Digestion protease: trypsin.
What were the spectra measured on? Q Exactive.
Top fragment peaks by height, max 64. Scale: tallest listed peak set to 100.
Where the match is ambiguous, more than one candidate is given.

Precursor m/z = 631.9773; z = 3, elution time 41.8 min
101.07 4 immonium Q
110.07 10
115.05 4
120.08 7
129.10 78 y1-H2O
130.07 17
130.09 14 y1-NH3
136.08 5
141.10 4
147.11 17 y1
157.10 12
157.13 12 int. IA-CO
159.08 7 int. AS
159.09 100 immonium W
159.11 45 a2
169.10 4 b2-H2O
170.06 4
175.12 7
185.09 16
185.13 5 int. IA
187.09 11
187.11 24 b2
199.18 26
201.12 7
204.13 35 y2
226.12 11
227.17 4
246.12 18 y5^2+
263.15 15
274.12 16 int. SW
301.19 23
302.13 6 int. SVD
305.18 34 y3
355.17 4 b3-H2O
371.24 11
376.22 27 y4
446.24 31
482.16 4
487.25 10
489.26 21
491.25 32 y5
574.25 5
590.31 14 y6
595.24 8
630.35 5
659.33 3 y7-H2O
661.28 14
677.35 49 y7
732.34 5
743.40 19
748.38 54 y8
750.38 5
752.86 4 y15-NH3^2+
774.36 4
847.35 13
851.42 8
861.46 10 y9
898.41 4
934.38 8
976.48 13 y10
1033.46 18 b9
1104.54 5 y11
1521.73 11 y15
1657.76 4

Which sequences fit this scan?
VSWSSDKQDIASVDATGK (confidence 99%)

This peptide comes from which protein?
BIG2 domain-containing protein (HMPREF9195_01118, A0AA87TEW6, Treponema medium), residues 75 to 92.